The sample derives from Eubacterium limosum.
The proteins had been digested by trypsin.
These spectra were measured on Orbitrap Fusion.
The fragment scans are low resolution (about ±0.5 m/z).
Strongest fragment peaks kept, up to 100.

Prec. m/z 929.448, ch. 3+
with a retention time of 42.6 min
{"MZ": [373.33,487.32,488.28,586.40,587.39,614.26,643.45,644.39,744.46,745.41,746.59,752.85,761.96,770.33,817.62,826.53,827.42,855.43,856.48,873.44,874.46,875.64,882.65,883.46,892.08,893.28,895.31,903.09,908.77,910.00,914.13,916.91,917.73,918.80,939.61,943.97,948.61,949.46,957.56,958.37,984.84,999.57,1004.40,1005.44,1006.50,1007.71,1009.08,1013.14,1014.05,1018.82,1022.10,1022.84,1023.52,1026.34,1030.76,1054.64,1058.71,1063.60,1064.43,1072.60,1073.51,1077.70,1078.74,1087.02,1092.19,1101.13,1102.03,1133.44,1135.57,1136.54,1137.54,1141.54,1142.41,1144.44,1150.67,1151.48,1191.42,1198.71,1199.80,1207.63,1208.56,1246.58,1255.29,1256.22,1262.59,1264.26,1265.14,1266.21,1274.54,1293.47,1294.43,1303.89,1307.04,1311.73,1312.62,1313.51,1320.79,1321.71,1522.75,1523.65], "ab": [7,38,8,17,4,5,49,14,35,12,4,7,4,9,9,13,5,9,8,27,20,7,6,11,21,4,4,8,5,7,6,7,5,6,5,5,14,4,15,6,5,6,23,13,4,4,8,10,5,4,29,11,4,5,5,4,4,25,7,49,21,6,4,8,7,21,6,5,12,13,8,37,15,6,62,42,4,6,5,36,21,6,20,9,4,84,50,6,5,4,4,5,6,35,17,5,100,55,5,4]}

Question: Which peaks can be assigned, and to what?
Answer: y3 (373.33), y4 (487.32), y5 (586.40), y6 (643.45), y7 (744.46), y8 (873.44), y9 (1004.40), y10 (1135.57), y17++ (1009.08), y18++ (1058.71), y19++ (1087.02), y20++ (1144.44), b6 (614.26), b8 (770.33), b11 (1133.44), b12 (1262.59), b14 (1522.75), b14++ (761.96), b15++ (826.53), b16++ (892.08), b17++ (957.56), b18++ (1022.10), b19++ (1072.60), b20++ (1101.13), b21++ (1150.67), b22++ (1207.63), b23++ (1264.26), b24++ (1320.79), y8-H2O (855.43), y11-H2O (1246.58), b17-H2O++ (948.61), b18-H2O++ (1013.14), b19-H2O++ (1063.60), b21-H2O++ (1141.54), b23-H2O++ (1255.29), b24-H2O++ (1311.73), y4 isotope (488.28), y5 isotope (587.39), y6 isotope (644.39), y7 isotope (745.41), y9 isotope (1005.44), b14 isotope (1523.65)

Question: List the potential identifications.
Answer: TKGPDDGVTFDEFIEMMETGVNIIK [99%]

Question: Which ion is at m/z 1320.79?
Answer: The peak at m/z 1320.79 is b24++: the first 24 residues (TKGPDDGVTFDEFIEMMETGVNII), charge 2+.

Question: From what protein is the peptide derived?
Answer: phosphoenolpyruvate--glycerone phosphotransferase (dhaL, A0AAC9QR66), residues 100 to 124.

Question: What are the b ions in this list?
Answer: b6, b8, b11, b12, b14, b15, b16, b17, b18, b19, b20, b21, b22, b23 and b24.

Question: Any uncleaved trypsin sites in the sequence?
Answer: 1 in total, after K2.